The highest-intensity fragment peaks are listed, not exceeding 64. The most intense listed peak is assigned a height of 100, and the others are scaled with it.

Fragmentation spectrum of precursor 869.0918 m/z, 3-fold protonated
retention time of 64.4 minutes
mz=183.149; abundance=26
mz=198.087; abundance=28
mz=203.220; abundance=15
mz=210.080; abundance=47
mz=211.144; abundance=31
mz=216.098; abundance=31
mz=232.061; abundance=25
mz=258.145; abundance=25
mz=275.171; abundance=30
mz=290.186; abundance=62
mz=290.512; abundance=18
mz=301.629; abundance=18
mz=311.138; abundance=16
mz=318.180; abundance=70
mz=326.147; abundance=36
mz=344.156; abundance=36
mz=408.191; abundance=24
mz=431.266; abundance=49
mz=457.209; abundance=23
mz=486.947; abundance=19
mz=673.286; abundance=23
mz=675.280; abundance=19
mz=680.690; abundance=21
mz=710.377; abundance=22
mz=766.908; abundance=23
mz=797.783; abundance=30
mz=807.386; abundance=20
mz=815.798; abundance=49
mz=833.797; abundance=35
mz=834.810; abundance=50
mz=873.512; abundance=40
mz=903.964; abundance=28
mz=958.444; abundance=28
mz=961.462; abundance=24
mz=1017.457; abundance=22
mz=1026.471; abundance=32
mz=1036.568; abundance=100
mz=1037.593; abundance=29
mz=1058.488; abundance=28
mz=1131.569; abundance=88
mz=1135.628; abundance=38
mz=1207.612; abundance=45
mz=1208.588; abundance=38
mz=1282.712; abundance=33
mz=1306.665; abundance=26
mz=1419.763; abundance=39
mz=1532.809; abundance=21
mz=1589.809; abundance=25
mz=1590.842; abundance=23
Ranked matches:
#1 NTQPIMDTDGSYFVYSK[+57.0215]LNVQK - long shot
Fragment assignments: y2+ 275.171, y7+ 873.512, y8+ 1036.568, y10+ 1282.712, y12+ 1532.809, y12++ 766.908, y13+ 1589.809, y19++ 1131.569, b2+ 216.098, b3+ 344.156, y2-NH3+ 258.145, b2-H2O+ 198.087, b3-H2O+ 326.147, PIMD internal 457.209, PIMDTD internal 673.286

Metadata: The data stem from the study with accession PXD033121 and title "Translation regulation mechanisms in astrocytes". Taxon: Mus musculus. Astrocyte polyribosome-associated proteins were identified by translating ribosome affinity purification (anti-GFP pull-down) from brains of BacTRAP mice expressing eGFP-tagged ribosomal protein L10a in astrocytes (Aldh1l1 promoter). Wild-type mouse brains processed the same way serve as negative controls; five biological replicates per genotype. enzyme=trypsin. Instrument = Q Exactive HF; fragmentation = HCD.